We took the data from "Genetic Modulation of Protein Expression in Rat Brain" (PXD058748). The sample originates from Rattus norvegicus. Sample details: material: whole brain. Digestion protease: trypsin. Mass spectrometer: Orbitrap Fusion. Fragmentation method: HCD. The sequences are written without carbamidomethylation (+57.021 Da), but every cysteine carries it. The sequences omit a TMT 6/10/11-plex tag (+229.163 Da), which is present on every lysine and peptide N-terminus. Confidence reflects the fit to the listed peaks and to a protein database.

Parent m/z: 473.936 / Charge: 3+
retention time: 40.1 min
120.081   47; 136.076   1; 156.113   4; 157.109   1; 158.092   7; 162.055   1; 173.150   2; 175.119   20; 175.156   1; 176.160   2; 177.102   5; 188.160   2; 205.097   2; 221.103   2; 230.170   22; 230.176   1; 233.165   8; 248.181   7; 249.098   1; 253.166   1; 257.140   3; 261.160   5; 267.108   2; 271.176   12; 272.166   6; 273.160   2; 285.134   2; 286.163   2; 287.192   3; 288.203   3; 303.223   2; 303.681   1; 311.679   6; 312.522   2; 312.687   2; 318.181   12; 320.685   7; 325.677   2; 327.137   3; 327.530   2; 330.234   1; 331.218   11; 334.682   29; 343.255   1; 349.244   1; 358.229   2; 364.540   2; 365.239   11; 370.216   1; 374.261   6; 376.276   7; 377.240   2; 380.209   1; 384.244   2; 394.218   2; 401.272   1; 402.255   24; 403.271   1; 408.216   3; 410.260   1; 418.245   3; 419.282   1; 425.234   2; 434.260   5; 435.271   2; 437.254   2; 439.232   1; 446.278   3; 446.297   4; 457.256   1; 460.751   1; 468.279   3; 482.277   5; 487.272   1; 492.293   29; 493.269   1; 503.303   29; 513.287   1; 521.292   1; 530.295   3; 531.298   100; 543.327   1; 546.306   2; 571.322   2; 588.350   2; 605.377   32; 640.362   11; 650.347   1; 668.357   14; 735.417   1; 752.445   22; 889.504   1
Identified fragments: 120.08 is imm. F; 157.11 is y1-H2O+; 158.09 is y1-NH3+; 175.12 is y1+; 177.10 is int GF-CO; 205.10 is int GF; 230.17 is cleaved tag; 233.17 is int FL-CO; 249.10 is int EH-H2O; 257.14 is int HF-CO; 261.16 is int FL; 267.11 is int EH; 271.18 is y2-NH3+; 285.13 is int HF; 288.20 is y2+; 303.22 is a1+; 318.18 is int FLG; 325.68 is b4-H2O++; 331.22 is b1+; 334.68 is b4++; 374.26 is a2+; 384.24 is b2-H2O+; 402.26 is b2+; 408.22 is b5++; 418.25 is y3-NH3+; 435.27 is y3+; 492.29 is y4+; 493.27 is b7++; 503.30 is a3+; 513.29 is b3-H2O+; 531.30 is b3+; 588.35 is y5-NH3+; 605.38 is y5+; 640.36 is a4+; 650.35 is b4-H2O+; 668.36 is b4+; 735.42 is y6-NH3+; 752.45 is y6+; 889.50 is y7+
Sequence: TAEHFLGFLR, probability 99%
Calculated mass: 1418.7873 Da; Cleavages seen: 9 of 9; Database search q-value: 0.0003; Organism: Rattus norvegicus; Order not shown by the fragments: none